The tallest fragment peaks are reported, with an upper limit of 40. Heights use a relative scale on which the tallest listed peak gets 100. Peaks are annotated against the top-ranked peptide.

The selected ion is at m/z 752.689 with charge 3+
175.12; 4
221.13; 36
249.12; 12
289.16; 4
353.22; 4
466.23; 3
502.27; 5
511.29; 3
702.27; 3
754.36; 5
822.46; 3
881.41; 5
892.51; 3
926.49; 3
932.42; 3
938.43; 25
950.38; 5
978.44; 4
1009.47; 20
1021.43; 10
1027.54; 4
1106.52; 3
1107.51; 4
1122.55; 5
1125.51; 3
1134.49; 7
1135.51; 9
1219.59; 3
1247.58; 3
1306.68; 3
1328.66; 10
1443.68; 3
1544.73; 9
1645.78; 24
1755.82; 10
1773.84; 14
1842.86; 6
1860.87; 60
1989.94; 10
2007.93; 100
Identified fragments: [(175.12, "y1"), (221.13, "a2"), (249.12, "b2"), (289.16, "y3"), (502.27, "y5"), (881.41, "y8"), (938.43, "y9"), (950.38, "b8"), (1009.47, "y10"), (1021.43, "b9"), (1106.52, "a10"), (1122.55, "y11"), (1134.49, "b10"), (1219.59, "a11"), (1247.58, "b11"), (1306.68, "y13"), (1443.68, "y14"), (1544.73, "y15"), (1645.78, "y16"), (1755.82, "y17-H2O"), (1773.84, "y17"), (1842.86, "y18-H2O"), (1860.87, "y18"), (1989.94, "y19-H2O"), (2007.93, "y19")]
Rank 1: TFFSQTTDALLAGESYNVGGR with a sodium ion in place of a proton (+21.982 Da) (unlocalised) [probable]
Source protein: Linoleate diol synthase (SMACR_09193, A0A8S9A3N1) | Position in protein: 780-800 | Species: Sordaria macrospora | Precursor neutral mass: 2255.045 Da

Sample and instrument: The sample comes from Sordaria macrospora. Sample details: material: mycelium; medium: biomalt maize medium (BMM), liquid; time: 3 days growth; extract: anti-TagRFP-T pulldown, in-gel tryptic digest. The digestion used trypsin. Mass spectrometer used: Q Exactive HF. Fragment peaks have been charge-reduced to 1+ wherever their charge could be determined.